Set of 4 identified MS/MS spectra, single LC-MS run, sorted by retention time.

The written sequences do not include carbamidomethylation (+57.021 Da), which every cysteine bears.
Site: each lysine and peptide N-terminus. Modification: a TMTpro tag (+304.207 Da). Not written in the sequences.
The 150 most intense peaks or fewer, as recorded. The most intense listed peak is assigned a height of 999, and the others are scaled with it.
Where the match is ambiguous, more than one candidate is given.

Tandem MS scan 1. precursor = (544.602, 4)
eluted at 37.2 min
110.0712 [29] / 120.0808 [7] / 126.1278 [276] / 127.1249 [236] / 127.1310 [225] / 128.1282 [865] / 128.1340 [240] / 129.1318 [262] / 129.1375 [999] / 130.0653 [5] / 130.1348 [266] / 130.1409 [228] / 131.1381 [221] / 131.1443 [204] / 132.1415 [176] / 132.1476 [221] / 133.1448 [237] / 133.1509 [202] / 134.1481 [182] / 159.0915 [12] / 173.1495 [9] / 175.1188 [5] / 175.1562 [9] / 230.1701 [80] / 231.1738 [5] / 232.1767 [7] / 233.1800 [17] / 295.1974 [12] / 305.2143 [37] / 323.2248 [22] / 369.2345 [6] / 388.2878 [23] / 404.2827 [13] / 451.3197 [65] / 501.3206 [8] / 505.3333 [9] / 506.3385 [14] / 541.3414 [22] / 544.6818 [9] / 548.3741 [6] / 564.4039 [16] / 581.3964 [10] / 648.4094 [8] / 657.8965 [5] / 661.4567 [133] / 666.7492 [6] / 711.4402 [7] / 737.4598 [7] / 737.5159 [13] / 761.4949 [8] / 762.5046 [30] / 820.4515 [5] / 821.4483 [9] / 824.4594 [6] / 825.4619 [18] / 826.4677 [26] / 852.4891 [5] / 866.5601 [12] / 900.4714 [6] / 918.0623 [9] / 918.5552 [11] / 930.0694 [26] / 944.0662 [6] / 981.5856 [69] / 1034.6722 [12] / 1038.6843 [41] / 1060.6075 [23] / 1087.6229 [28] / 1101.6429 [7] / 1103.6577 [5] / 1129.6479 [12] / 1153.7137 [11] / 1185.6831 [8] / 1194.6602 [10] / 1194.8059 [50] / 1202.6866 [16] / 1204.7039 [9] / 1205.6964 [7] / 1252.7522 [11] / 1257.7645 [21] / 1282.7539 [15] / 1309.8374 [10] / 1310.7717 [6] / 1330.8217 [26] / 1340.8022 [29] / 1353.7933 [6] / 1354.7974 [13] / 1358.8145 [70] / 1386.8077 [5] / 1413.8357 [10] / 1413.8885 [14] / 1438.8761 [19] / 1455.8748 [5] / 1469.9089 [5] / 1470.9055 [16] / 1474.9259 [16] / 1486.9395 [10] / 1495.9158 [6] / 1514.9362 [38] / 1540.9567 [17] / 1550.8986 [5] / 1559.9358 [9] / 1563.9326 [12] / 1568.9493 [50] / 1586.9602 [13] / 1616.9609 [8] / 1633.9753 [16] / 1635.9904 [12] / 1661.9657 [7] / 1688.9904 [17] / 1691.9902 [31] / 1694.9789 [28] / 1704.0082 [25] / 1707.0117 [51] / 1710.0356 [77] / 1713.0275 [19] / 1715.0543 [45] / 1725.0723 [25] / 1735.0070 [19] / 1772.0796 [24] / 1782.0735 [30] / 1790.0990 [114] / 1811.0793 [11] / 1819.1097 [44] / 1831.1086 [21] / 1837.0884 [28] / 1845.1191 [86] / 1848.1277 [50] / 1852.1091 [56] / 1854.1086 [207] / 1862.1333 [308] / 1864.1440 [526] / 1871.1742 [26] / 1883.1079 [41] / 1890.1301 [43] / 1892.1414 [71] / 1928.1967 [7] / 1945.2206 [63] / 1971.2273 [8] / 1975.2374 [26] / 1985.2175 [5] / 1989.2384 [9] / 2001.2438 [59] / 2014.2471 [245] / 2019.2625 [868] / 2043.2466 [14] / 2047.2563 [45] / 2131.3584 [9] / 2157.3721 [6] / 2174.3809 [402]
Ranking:
1) KEDKTPLK: probable, 90%
Theoretical neutral mass: 2174.3781 Da | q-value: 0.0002 | Taxon: Rattus norvegicus | Observed mass: 2174.379 Da
Ions assigned:
reporter	126.1278
reporter	127.1249
reporter	127.1310
reporter	128.1282
reporter	128.1340
reporter	129.1318
reporter	129.1375
reporter	130.1348
reporter	130.1409
reporter	131.1381
reporter	131.1443
reporter	132.1415
reporter	132.1476
reporter	133.1448
reporter	133.1509
reporter	134.1481
tag ion	305.2143
y1	451.3197
y2	564.4039
y3	661.4567
b1	737.5159
y4	762.5046
b2	866.5601
b3	981.5856
y5	1194.8059
y6	1309.8374
b4	1413.8885
y7	1438.8761
a5	1486.9395
b5	1514.9362
b7	1725.0723

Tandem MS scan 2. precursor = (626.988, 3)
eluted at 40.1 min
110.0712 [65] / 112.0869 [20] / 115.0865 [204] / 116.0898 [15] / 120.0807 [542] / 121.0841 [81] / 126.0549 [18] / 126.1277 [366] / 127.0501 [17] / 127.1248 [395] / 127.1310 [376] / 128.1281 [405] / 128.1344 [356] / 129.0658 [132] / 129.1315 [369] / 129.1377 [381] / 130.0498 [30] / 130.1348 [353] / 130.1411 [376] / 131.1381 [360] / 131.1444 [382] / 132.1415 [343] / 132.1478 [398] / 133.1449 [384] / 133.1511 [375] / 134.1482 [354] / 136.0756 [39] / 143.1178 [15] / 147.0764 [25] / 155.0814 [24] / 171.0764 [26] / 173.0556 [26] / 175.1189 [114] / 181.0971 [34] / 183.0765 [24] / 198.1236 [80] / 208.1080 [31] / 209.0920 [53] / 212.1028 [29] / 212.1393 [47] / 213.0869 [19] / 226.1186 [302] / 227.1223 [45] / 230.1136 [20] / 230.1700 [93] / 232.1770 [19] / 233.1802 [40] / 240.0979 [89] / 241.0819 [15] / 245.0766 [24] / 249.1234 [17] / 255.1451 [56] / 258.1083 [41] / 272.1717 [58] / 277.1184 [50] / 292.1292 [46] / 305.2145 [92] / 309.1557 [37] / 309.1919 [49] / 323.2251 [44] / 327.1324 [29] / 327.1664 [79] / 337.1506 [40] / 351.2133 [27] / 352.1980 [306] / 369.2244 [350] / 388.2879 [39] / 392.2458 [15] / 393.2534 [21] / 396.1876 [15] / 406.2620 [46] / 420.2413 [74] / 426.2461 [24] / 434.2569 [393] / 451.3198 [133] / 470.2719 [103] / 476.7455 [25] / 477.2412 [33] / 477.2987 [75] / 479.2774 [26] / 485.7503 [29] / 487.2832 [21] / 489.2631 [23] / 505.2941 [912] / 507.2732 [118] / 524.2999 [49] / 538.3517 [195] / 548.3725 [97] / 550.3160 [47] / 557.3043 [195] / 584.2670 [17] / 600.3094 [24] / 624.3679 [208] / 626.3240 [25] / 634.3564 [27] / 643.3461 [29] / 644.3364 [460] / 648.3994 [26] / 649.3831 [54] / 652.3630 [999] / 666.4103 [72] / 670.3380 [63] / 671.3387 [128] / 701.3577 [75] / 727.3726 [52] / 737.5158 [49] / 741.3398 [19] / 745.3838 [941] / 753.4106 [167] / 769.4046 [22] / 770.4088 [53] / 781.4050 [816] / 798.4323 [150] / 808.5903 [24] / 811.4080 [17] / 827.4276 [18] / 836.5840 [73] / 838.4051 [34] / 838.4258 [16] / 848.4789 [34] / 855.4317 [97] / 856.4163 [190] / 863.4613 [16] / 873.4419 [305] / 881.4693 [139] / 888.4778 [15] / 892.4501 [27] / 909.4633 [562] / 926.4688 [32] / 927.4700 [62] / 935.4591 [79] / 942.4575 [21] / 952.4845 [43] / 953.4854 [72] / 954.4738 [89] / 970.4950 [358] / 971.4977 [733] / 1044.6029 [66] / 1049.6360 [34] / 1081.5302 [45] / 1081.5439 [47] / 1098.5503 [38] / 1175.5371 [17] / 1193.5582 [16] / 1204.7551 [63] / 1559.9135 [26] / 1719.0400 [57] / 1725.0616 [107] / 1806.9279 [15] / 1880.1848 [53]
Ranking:
1) EAFEQPQTSSTPPR: confident, 99%
Theoretical neutral mass: 1877.9444 Da | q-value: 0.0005 | Taxon: Rattus norvegicus | Observed mass: 1877.942 Da
Ions assigned:
imm. R-NH3	112.0869
imm. F	120.0807
imm. F isotope	121.0841
reporter	126.1277
reporter	127.1248
reporter	127.1310
reporter	128.1281
reporter	128.1344
reporter	129.1315
reporter	129.1377
reporter	130.1348
reporter	130.1411
reporter	131.1381
reporter	131.1444
reporter	132.1415
reporter	132.1478
reporter	133.1449
reporter	133.1511
reporter	134.1482
y1	175.1189
int. QP-CO	198.1236
int. QT-H2O	212.1028
int. QP	226.1186
int. QP isotope	227.1223
int. QT	230.1136
int. EQ-H2O	240.0979
int. FE-CO	249.1234
y2-NH3	255.1451
int. EQ	258.1083
y2	272.1717
int. FE	277.1184
tag ion	305.2145
int. PQT-H2O	309.1557
int. PQT	327.1664
y3-H2O	351.2133
y3-NH3	352.1980
y3	369.2244
a1	406.2620
b1	434.2569
y4	470.2719
y9-H2O++	476.7455
y9-NH3++	477.2412
a2	477.2987
y9++	485.7503
b2-H2O	487.2832
b2	505.2941
y5	557.3043
a3	624.3679
b3-H2O	634.3564
y6	644.3364
b3	652.3630
y7-H2O	727.3726
y7	745.3838
a4	753.4106
b4	781.4050
y8-H2O	855.4317
y8-NH3	856.4163
y8	873.4419
a5	881.4693
b5	909.4633
y9-H2O	952.4845
y9	970.4950
y10-NH3	1081.5302
y10	1098.5503

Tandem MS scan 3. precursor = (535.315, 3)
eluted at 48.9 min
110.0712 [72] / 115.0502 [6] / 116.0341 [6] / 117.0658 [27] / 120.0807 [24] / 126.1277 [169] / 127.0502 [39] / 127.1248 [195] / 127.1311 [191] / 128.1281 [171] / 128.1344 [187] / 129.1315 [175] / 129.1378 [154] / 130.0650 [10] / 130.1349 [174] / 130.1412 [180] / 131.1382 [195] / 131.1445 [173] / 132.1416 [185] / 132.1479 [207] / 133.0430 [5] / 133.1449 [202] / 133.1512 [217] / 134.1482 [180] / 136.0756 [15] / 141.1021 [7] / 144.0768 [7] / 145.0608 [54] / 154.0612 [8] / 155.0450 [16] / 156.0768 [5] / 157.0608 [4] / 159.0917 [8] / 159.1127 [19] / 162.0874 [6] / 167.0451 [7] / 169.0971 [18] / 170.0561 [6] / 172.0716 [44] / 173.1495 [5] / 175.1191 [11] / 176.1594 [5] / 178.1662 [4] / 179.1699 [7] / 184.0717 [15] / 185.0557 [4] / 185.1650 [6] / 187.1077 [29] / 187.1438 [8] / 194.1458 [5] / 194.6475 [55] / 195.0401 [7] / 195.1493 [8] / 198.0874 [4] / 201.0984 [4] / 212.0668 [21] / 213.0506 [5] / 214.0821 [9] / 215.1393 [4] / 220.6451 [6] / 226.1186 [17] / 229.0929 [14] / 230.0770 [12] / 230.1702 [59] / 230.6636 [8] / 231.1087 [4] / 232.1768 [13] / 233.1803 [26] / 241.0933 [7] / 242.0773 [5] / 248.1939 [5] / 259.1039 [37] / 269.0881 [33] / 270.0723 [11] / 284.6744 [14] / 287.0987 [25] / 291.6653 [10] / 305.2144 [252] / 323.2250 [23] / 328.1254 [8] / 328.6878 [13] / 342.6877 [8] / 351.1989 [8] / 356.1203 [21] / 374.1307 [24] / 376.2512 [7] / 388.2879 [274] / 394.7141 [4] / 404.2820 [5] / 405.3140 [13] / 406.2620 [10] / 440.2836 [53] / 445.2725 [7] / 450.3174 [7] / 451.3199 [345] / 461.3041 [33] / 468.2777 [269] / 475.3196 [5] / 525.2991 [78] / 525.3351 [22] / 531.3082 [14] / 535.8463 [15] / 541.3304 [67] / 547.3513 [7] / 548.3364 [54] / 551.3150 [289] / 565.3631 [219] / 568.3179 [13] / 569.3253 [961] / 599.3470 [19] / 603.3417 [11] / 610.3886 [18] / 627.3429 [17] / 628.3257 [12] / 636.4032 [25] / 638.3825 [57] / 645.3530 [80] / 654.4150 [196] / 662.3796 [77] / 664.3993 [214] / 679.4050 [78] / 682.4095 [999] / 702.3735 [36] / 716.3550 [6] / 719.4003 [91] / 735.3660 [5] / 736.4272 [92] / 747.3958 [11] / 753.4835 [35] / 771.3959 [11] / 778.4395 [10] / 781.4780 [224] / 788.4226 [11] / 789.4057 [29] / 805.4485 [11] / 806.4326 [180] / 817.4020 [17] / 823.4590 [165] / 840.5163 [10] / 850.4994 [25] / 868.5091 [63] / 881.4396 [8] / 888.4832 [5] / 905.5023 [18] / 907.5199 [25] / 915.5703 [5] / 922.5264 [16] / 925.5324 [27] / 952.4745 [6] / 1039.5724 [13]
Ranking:
1) YTIVSGNNK: confident, 99%
Theoretical neutral mass: 1602.9227 Da | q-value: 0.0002 | Taxon: Rattus norvegicus | Observed mass: 1602.923 Da
Ions assigned:
int. SG-CO	117.0658
reporter	126.1277
int. SG-H2O	127.0502
reporter	127.1248
reporter	127.1311
reporter	128.1281
reporter	128.1344
reporter	129.1315
reporter	129.1378
reporter	130.1349
reporter	130.1412
reporter	131.1382
reporter	131.1445
reporter	132.1416
reporter	132.1479
reporter	133.1449
reporter	133.1512
reporter	134.1482
imm. Y	136.0756
int. GN-CO	144.0768
int. SG	145.0608
int. VS-CO	159.1127
int. VS-H2O	169.0971
int. GN	172.0716
int. VS	187.1077
int. TI-CO	187.1438
int. NN-CO	201.0984
int. TI	215.1393
int. NN	229.0929
int. SGN-H2O	241.0933
int. SGN	259.1039
tag ion	305.2144
a1	440.2836
y1	451.3199
b1	468.2777
a2	541.3304
y2-H2O	547.3513
y2-NH3	548.3364
b2-H2O	551.3150
y2	565.3631
b2	569.3253
a3	654.4150
y3-NH3	662.3796
b3-H2O	664.3993
y3	679.4050
b3	682.4095
y4-NH3	719.4003
y4	736.4272
a4	753.4835
b4	781.4780
y5-H2O	805.4485
y5-NH3	806.4326
y5	823.4590
a5	840.5163
b5-H2O	850.4994
b5	868.5091
y6-NH3	905.5023
b6-H2O	907.5199
y6	922.5264
b6	925.5324
b7	1039.5724

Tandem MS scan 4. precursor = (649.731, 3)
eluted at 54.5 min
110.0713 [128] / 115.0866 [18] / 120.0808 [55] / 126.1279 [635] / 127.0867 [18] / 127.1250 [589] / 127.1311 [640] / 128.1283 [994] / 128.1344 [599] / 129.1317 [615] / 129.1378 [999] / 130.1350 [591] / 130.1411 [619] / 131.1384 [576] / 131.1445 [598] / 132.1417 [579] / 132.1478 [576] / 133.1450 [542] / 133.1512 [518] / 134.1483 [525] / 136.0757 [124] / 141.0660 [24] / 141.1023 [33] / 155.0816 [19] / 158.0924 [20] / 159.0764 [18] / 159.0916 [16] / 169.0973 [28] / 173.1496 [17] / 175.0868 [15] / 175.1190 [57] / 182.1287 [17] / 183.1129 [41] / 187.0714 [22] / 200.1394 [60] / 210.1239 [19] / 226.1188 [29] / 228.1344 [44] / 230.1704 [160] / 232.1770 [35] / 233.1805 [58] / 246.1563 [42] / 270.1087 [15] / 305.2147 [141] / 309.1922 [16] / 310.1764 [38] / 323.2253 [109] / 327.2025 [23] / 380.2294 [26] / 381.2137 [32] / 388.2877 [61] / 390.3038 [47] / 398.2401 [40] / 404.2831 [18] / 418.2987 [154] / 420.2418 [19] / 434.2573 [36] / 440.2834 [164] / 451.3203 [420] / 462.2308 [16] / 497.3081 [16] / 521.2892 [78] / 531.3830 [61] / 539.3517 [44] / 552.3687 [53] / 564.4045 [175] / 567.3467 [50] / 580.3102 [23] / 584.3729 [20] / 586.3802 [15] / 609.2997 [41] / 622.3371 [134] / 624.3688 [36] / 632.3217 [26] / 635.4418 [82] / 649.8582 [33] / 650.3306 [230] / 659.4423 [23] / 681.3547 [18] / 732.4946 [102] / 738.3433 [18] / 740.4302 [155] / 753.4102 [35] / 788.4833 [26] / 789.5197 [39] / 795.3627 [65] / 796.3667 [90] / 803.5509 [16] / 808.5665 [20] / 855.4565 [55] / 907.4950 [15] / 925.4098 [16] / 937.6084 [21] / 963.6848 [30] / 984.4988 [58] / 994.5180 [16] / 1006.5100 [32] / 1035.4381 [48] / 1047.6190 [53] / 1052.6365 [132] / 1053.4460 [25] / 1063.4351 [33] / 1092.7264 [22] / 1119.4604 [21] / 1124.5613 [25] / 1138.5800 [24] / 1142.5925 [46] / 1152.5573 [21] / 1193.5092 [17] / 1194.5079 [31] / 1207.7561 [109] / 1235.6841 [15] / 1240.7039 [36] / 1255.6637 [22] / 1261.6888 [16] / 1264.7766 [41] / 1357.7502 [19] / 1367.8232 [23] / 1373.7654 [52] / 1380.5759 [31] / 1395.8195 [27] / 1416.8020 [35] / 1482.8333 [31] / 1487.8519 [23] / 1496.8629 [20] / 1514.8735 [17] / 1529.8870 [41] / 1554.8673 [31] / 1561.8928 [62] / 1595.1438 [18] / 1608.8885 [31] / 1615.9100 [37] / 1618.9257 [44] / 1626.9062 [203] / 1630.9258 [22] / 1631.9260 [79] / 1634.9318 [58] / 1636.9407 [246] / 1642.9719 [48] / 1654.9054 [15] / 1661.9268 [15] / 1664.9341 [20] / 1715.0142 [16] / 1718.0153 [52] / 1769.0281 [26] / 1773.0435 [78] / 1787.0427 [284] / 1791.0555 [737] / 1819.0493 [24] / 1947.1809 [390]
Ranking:
1) LLKEDGMTK: confident, 99%
Theoretical neutral mass: 1946.1692 Da | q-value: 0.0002 | Taxon: Rattus norvegicus | Observed mass: 1946.171 Da
Ions assigned:
reporter	126.1279
reporter	127.1250
reporter	127.1311
reporter	128.1283
reporter	128.1344
reporter	129.1317
reporter	129.1378
reporter	130.1350
reporter	130.1411
reporter	131.1384
reporter	131.1445
reporter	132.1417
reporter	132.1478
reporter	133.1450
reporter	133.1512
reporter	134.1483
tag ion	305.2147
a1	390.3038
b1	418.2987
y1	451.3203
b2	531.3830
y2	552.3687
y4	740.4302
y5	855.4565
b3	963.6848
y6	984.4988
b4	1092.7264
b5	1207.7561
b6	1264.7766
a7	1367.8232
b7	1395.8195
y7	1416.8020
b8	1496.8629
y8	1529.8870
parent	1947.1809

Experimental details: Sample from Rattus norvegicus. Sample conditions: material: hippocampus; time: young adult (8 weeks old at start); tmt mix: ethanol gavage and water gavage rats; fraction: 13. Proteins were cut into peptides with trypsin. For these measurements the instrument was Q Exactive HF.